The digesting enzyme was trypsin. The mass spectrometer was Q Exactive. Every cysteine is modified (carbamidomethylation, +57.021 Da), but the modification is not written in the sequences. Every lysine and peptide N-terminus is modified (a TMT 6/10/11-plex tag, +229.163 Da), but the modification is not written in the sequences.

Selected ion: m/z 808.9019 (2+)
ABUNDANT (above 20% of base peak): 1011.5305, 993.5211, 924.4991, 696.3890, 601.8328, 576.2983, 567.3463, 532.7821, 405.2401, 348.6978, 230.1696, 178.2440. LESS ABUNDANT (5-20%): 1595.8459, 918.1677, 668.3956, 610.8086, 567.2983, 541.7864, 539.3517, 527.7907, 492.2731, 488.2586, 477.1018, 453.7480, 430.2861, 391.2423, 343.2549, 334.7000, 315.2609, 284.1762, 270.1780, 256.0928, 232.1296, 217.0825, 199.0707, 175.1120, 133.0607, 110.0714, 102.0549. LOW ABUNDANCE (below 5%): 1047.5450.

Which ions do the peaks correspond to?
y1+ 133.0607, y2+ 232.1296, b1+ 343.2549, b2+ 430.2861, b3+ 567.3463, b4+ 696.3890, b6+ 924.4991, b7+ 1011.5305, b8++ 541.7864, b6-H2O++ 453.7480, b7-H2O+ 993.5211, b8-H2O++ 532.7821, b9-H2O++ 576.2983, a1+ 315.2609, a3+ 539.3517, a4+ 668.3956, int(SE-H2O) 199.0707, int(SE) 217.0825, immonium E 102.0549, immonium H 110.0714, tag ion 230.1696

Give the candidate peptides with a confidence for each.
  ISHELDSASSEVN [0.99]

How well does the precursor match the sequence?
m/z (calc) = 808.9019; error = 0.0 ppm.

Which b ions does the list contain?
b1, b2, b3, b4, b6, b7 and b8.

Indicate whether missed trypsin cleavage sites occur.
Missed cleavages: none.